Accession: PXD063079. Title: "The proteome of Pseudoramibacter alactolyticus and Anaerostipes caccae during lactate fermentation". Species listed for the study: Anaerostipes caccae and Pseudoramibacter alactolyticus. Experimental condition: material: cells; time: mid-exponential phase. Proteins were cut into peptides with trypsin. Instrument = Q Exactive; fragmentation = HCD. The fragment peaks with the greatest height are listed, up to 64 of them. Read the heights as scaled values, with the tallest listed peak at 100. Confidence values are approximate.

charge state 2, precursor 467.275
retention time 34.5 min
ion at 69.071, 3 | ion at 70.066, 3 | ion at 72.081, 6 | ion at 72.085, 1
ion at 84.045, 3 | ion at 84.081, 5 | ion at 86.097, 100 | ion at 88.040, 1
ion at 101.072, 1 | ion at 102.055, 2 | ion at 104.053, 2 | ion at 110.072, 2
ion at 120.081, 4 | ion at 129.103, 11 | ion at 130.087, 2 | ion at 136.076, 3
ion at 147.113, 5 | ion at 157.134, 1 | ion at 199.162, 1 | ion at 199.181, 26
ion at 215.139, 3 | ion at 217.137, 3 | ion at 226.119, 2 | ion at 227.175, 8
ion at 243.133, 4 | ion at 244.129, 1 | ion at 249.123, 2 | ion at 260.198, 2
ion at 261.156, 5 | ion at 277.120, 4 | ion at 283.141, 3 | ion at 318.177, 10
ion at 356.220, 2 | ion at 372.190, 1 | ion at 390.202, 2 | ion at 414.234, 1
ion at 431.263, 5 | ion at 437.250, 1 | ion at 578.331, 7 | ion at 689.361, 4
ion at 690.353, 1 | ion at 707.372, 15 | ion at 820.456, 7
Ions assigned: 147.113 [y1], 261.156 [y2], 318.177 [y3], 431.263 [y4], 578.331 [y5], 707.372 [y6], 820.456 [y7], 227.175 [b2], 356.220 [b3], 129.103 [y1-H2O], 130.087 [y1-NH3], 244.129 [y2-NH3], 414.234 [y4-NH3], 689.361 [y6-H2O], 690.353 [y6-NH3], 199.181 [a2], 215.139 [int LE-CO], 243.133 [int LE], 249.123 [int EF-CO], 277.120 [int EF], 372.190 [int LEF-H2O], 390.202 [int LEF], 84.045 [imm E-H2O], 84.081 [imm K-NH3], 86.097 [imm L/I], 102.055 [imm E], 120.081 [imm F]
Rank 1: ILEFLGNK
Match confidence: high, 99%
Mods: none
Chemical formula: C44H72N10O12
Theoretical neutral mass: 932.5331 Da
Bonds covered: 7 of 7
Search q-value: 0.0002
Protein match: Pyruvate carboxylase (pyc, B0MJ44)
Protein positions: 472-479
Stretches of unproven order: none